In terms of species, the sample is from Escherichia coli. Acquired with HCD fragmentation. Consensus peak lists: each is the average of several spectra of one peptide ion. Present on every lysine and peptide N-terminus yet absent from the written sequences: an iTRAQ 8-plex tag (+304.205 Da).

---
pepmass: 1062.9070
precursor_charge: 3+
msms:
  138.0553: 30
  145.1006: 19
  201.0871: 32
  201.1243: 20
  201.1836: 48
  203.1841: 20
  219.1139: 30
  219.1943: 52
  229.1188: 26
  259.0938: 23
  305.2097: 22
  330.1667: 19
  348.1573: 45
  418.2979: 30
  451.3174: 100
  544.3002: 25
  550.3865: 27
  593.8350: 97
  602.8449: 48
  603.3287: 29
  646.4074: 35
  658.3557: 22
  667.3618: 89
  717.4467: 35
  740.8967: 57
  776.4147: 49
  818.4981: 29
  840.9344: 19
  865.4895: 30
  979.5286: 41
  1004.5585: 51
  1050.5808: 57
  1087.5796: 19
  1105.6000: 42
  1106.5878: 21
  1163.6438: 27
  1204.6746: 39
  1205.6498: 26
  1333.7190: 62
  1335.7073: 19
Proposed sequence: LDIATGETVEFAEVLMIANGEEVK 99%
Molecular formula: C127[13C]14H232N32[15N]2O46S
Theoretical neutral mass: 3185.6991 Da
Share of listed intensity explained: 57%
From protein: Large ribosomal subunit protein bL21 (rplU, P0AG48)
Residues: 25-48
Taxon: Escherichia coli
Fragment matches: 451.3174: y1, 1333.7190: b10, 1050.5808: y7, 1004.5585: b7, 348.1573: int(EFA), 1105.6000: b8, 979.5286: y6, 1204.6746: b9, 646.4074: b3, 717.4467: b4, 201.0871: int(AE), 219.1139: int(FA), 865.4895: y5, 418.2979: b1, 818.4981: b5, 1163.6438: y8, 550.3865: y2, 229.1188: int(DI), 259.0938: int(EE), 305.2097: intact tag, 1106.5878: b8 iso1, 201.1243: int(TV), 1087.5796: b8-H2O, 330.1667: int(ETV)